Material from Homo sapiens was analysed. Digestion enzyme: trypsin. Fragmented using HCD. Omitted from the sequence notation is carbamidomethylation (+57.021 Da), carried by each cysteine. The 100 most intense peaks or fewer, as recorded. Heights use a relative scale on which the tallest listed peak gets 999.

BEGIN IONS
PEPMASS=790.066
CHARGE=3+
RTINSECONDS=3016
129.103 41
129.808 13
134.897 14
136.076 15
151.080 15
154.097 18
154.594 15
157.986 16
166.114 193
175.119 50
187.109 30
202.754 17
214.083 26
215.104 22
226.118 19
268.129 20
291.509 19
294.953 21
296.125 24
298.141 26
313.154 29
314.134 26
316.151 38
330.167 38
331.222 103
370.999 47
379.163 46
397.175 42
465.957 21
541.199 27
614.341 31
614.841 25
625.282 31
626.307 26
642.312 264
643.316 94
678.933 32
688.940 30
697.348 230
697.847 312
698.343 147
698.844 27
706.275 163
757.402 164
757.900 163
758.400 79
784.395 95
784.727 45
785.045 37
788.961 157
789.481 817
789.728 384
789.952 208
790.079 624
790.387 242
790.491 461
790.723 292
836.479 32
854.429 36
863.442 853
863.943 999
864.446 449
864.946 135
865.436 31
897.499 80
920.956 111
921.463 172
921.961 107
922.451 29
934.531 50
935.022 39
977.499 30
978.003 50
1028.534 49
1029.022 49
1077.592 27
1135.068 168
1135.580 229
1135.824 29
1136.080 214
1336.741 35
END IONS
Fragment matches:
- 175.119: y1+
- 331.222: y2+
- 166.114: y2++
- 614.341: y10++
- 757.402: y13++
- 863.442: y15++
- 920.956: y16++
- 977.499: y17++
- 1135.068: y20++
- 314.134: b3+
- 854.429: y15-H2O++
- 296.125: b3-H2O+
- 397.175: b4-H2O+
- 625.282: b6-H2O+
- 298.141: int. DVT-H2O
- 316.151: int. DVT
- 330.167: int. TLD
- 614.841: y10++ isotope
- 757.900: y13++ isotope
- 758.400: y13++ 2nd isotope
- 863.943: y15++ isotope
- 864.446: y15++ 2nd isotope
- 864.946: y15++ 3rd isotope
- 921.463: y16++ isotope
- 921.961: y16++ 2nd isotope
- 978.003: y17++ isotope
Best candidate: (ac)-GDVTLDPDTANPELILSEDRR [good]
Modified residues: acetylation on the N-terminus | Formula: C99H162N28O39 | Theoretical neutral mass: 2367.1554 Da | From protein: E3 ubiquitin-protein ligase TRIM11 (TRIM11, Q96F44) | Position in protein: 287-307 | Protein's organism: Homo sapiens | Order not shown by the fragments: D2-V3, P7-D8, T9-N11, P12-D19